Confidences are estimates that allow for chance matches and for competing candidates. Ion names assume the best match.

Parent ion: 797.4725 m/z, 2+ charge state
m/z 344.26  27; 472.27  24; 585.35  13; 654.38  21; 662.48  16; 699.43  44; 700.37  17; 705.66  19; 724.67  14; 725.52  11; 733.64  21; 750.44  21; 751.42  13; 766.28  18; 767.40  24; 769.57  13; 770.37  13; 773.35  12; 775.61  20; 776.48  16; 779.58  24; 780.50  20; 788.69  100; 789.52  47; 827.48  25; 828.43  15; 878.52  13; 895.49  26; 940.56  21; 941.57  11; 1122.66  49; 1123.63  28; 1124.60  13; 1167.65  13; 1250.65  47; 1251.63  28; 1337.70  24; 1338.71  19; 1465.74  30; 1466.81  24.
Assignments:
344.26  b3
585.35  b5
654.38  y5
724.67  b12(2+) or y12-H2O(2+)
733.64  y12(2+)
750.44  y6-NH3
751.42  y6-NH3 13C
767.40  y6
788.69  prec-H2O(2+)
827.48  b7
828.43  b7 13C
878.52  y7-H2O
940.56  b8
941.57  b8 13C
1250.65  y10
1251.63  y10 13C
1337.70  y11
1338.71  y11 13C
1465.74  y12
1466.81  y12 13C
Peptide: QKSIQIELLKHEK - very high
Molecular formula: C71H124N20O21; Monoisotopic mass: 1592.9250 Da; Mass error: +3.4 ppm; Share of listed intensity explained: 53%; Backbone bonds with an ion: 6 of 12; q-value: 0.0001; Neutral mass: 1592.930 Da; Residues whose order the peaks leave open: I4-Q5, I6-E7, L9-K13

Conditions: The sample: run type: standard; material: synthetic tryptic peptide pool. The peptide ions were fragmented by CID; the mass spectrometer was Orbitrap Fusion ETD. Low-resolution MS/MS; allow 0.5 m/z on fragment masses. These are synthetic peptides, not a digest.